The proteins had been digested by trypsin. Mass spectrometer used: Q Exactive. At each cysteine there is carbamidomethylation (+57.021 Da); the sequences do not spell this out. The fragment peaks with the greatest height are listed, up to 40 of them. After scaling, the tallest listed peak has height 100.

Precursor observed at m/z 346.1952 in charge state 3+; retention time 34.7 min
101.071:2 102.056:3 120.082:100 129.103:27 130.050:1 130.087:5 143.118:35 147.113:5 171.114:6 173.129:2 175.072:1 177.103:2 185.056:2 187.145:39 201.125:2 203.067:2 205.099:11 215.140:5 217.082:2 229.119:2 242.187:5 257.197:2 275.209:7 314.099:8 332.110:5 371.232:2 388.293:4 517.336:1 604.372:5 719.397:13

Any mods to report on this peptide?
None to report.

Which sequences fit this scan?
1. FGLDSELKK (99%)

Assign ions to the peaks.
102.056 -> immonium E | 120.082 -> immonium F | 129.103 -> y1-H2O | 130.087 -> y1-NH3 | 143.118 -> int. GL-CO | 147.113 -> y1 | 171.114 -> int. GL | 175.072 -> int. DS-CO | 177.103 -> a2 | 185.056 -> int. DS-H2O | 201.125 -> int. LD-CO | 203.067 -> int. DS | 205.099 -> b2 | 217.082 -> int. SE | 229.119 -> int. LD | 242.187 -> int. LK | 257.197 -> y2-H2O | 275.209 -> y2 | 314.099 -> int. DSE-H2O | 332.110 -> int. DSE | 371.232 -> int. ELK | 388.293 -> y3 | 517.336 -> y4 | 604.372 -> y5 | 719.397 -> y6

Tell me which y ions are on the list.
y1, y2, y3, y4, y5 and y6.

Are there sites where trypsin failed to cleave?
Total missed: 1 (after K8).

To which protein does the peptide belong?
ATPase (FUT82_06440, A0A0B7GUZ4, Treponema phagedenis), residues 181 to 189.